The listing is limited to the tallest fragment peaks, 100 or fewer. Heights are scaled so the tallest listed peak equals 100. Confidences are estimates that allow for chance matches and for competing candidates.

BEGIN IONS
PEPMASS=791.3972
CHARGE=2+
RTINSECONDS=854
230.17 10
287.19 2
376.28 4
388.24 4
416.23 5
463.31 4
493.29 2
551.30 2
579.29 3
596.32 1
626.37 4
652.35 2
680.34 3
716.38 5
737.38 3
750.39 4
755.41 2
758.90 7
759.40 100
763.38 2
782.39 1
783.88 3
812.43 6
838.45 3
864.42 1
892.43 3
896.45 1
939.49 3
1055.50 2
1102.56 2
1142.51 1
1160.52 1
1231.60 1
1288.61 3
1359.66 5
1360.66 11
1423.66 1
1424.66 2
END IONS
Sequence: (tmt)-GEYTM(ox)EYSK(tmt) (prob. 99%)
Modified residues: a TMT 6/10/11-plex tag on the N-terminus, oxidation on M5 and a TMT 6/10/11-plex tag on K9; Theoretical neutral mass: 1580.7798 Da; Error: +0.0 ppm; Matched intensity: 73%; Cleavages seen: 8 of 8; Protein: Elongation factor G, mitochondrial (GFM1, F1P0J0); Position in protein: 698-706; Protein's organism: Gallus gallus; Order taken from the database: none
Annotated peaks:
intact tag 230.17
b1 287.19
y1 376.28
a2 388.24
b2 416.23
y2 463.31
a3 551.30
b3 579.29
y3 626.37
a4 652.35
b4 680.34
y4 755.41
parent-CH4SO²⁺ 759.40
b5-CH4SO 763.38
parent-H2O²⁺ 782.39
y5-CH4SO 838.45
b6-CH4SO 892.43
y6-CH4SO 939.49
y7-CH4SO 1102.56
y8-CH4SO 1231.60

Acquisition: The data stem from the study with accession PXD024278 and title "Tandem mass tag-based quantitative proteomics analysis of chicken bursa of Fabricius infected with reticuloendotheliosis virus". In terms of species, the sample is from Gallus gallus. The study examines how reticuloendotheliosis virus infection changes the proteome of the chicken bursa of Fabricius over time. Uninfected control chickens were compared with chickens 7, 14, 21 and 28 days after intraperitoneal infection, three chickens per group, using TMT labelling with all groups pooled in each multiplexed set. Experimental condition: strain: specific-pathogen-free chicken; material: bursa of Fabricius; fraction: 5. The proteins were cleaved with trypsin. These are HCD spectra acquired on Q Exactive Plus.